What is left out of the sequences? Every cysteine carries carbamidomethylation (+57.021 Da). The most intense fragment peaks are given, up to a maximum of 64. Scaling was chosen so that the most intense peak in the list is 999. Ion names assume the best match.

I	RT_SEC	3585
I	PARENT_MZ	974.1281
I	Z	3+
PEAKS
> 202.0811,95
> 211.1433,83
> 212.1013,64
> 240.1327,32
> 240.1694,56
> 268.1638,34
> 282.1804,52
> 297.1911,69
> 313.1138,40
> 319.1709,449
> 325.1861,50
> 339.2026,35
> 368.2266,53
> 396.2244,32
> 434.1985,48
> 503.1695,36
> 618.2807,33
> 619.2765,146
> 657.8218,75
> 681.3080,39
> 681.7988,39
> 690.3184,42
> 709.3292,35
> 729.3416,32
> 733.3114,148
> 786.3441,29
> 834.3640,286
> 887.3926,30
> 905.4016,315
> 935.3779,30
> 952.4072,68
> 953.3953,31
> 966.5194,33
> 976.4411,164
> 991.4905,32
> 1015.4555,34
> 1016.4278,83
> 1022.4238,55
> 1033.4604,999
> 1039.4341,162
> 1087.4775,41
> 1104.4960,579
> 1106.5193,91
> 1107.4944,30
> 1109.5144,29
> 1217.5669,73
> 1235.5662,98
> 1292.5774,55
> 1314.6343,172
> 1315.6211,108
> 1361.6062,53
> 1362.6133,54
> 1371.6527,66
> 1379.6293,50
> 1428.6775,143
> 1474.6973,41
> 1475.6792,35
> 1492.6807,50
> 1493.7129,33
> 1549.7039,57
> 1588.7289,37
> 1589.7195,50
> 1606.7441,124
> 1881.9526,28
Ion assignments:
y3 319.17
y4 434.20
y6 619.28
y7 733.31
y8 834.36
y9 905.40
y10 976.44
y11 1033.46
y12 1104.50
y13 1217.57
y14 1314.63
y14++ 657.82
y15 1371.65
y16 1428.68
y21 1881.95
b2 202.08
b5 503.17
b9 952.41
b10 1039.43
b12 1235.57
b12++ 618.28
b13 1292.58
b14 1379.63
b14++ 690.32
b15 1492.68
b16 1549.70
b17 1606.74
y9-H2O 887.39
y11-H2O 1015.46
y11-NH3 1016.43
y12-NH3 1087.48
b3-H2O 313.11
b9-NH3 935.38
b10-NH3 1022.42
b14-H2O 1361.61
b14-H2O++ 681.31
b14-NH3++ 681.80
b15-H2O 1474.70
b15-NH3 1475.68
b17-H2O 1588.73
b17-NH3 1589.72
int. PI 211.14
int. GGP 212.10
int. GPI 268.16
int. PIA 282.18
int. LGGP 325.19
int. GPIA 339.20
b14-H2O M+1 1362.61
Peptide call: NSEGDLAQHSPVGSLGGPIAGAATNGQDGSR (99%)
Elemental formula: C118H190N40O47
Calculated mass: 2919.3707 Da
Bond coverage: 20 of 30
Source protein: Alginate export domain-containing protein (NITMOv2_4425, A0A0K2GIM6)
Protein positions: 263-293
Taxon: Nitrospira moscoviensis
Precursor neutral mass: 2919.362 Da
Order taken from the database: N1-S2, E3-D5, L6-H9, P11-V12, G26-Q27, G29-R31

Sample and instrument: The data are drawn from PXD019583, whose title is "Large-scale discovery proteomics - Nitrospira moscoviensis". Source organism: Nitrospira moscoviensis. Enzyme used for proteolysis: trypsin. Spectrometer: Q Exactive.